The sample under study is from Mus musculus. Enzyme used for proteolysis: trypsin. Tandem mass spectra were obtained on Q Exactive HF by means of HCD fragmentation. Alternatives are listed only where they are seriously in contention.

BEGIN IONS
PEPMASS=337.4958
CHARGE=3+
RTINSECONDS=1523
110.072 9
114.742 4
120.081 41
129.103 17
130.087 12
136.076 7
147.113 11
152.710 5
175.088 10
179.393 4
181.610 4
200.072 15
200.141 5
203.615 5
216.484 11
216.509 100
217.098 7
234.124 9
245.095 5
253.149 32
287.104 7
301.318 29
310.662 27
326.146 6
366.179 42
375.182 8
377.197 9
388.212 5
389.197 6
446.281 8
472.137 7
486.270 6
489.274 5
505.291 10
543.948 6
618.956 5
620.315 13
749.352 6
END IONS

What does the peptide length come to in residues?
The peptide has 8 residues.

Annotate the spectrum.
y1 147.113
y3^2 203.615
y4 505.291
y4^2 253.149
y5 620.315
y5^2 310.662
y6 749.352
y6^2 375.182
y1-H2O 129.103
y1-NH3 130.087
y3-H2O 388.212
y3-NH3 389.197
y6-H2O^2 366.179
b2-NH3 245.095
a2 234.124
immonium F 120.081

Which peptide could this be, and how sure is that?
NFEDVRCK
Est. probability: 0.99

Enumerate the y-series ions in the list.
y1, y3, y4, y5 and y6.

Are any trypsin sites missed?
Yes: after R6 (1 in all).

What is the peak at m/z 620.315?
At m/z 620.315: y5, corresponding to the last 5 residues (DVRCK), charge 1+.